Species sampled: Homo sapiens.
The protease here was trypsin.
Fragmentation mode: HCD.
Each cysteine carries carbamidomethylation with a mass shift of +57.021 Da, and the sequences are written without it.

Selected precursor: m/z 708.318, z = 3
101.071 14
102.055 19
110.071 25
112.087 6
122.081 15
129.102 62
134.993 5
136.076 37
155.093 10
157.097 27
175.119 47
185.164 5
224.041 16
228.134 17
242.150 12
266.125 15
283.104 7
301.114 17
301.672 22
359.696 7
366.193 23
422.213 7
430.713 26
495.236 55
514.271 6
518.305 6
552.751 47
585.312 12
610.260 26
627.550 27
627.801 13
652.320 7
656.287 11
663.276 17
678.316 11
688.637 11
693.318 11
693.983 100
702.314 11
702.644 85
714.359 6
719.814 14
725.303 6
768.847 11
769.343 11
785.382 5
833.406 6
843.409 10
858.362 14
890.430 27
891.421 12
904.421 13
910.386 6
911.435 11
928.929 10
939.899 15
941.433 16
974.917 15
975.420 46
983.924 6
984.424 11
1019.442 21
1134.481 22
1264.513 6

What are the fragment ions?
- 175.12: y1 +R
- 301.67: y5++
- 366.19: y6++ +E
- 430.71: y7++ +E
- 495.24: y8++ +E
- 552.75: y9++ +D
- 610.26: y10++ +D
- 983.92: y16++
- 656.29: y16+++
- 157.10: b1 +(+43.01)-I
- 228.13: b2 +A
- 904.42: b7
- 1019.44: b8 +D
- 1134.48: b9 +D
- 910.39: b15++
- 974.92: b16++ +E
- 514.27: y4-NH3
- 585.31: y5-NH3
- 714.36: y6-NH3
- 858.36: y14-NH3++
- 939.90: y15-NH3++
- 975.42: y16-NH3++
- 129.10: a1
- 702.31: precursor-H2O+++
- 702.64: precursor-NH3+++
- 101.07: Q immonium
- 102.06: E immonium
- 112.09: R-NH3 immonium
- 136.08: Y immonium
- 984.42: y16++ M+1

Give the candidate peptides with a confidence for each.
{"(+43.01)-IAYQRNDDDEEEAARER": 0.99}